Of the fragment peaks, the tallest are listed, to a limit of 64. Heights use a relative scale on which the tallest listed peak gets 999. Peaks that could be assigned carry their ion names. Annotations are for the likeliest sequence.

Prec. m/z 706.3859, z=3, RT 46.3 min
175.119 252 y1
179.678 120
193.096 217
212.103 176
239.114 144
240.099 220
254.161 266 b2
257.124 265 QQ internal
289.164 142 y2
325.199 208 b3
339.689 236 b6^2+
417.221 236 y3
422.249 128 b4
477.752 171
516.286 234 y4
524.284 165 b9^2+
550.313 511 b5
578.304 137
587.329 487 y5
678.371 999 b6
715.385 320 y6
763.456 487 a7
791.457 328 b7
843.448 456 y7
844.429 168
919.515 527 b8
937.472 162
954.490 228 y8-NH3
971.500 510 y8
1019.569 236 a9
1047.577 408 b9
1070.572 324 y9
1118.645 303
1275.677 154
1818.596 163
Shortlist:
1) RPAPQQIQQVQQQAVQNR: 99%
Mods: none
Error: +5.1 ppm
Intensity explained: 79%
Source protein: SWI/SNF-related matrix-associated actin-dependent regulator of chromatin subfamily D member 1 (SMARCD1, Q96GM5)
Location: 102-119
Observed mass: 2116.136 Da

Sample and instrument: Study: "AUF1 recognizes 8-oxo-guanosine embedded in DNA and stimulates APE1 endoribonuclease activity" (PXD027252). The sample analysed here came from Homo sapiens. Conditions of this sample: treatment: bait: dsDNA with 8-oxo-riboG. The digesting enzyme was trypsin. How were the spectra acquired? On Q Exactive, using HCD.